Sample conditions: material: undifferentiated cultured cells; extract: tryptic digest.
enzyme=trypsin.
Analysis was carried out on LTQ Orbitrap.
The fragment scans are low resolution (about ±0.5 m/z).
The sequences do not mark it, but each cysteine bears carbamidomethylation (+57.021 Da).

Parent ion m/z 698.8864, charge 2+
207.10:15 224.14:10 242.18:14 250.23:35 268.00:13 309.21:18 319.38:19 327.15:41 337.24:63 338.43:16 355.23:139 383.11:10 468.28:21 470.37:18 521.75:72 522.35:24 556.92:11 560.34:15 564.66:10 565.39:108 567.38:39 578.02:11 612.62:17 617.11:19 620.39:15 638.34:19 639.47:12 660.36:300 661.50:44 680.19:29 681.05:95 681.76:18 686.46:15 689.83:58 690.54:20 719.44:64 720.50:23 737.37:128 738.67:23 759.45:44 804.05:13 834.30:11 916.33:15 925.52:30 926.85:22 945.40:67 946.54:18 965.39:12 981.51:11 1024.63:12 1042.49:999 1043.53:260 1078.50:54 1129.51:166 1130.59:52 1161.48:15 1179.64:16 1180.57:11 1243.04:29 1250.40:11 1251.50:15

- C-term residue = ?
  K, that is, lysine.

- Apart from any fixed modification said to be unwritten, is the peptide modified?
  No, none to report.

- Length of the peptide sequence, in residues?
  The peptide has 13 residues.

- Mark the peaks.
  250.23: b3-18
327.15: a4
337.24: b4-18
355.23: b4
521.75: y9^2
565.39: y10^2
660.36: y6
661.50: y6 iso1
689.83: precursor-18^2
719.44: b7-18
720.50: b7-18 iso1
737.37: b7
759.45: y7
945.40: y8
946.54: y8 iso1
1042.49: y9
1043.53: y9 iso1
1078.50: b10
1129.51: y10
1130.59: y10 iso1

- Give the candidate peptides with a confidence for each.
  1. GPLSPWVPMITAK (0.99)

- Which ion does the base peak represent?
  Ion: y9. m/z: 1042.49. Corresponds to the last 9 residues (PWVPMITAK), charge 1+.

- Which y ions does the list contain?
  y6, y7, y8, y9 and y10.

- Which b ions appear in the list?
  b4, b7 and b10.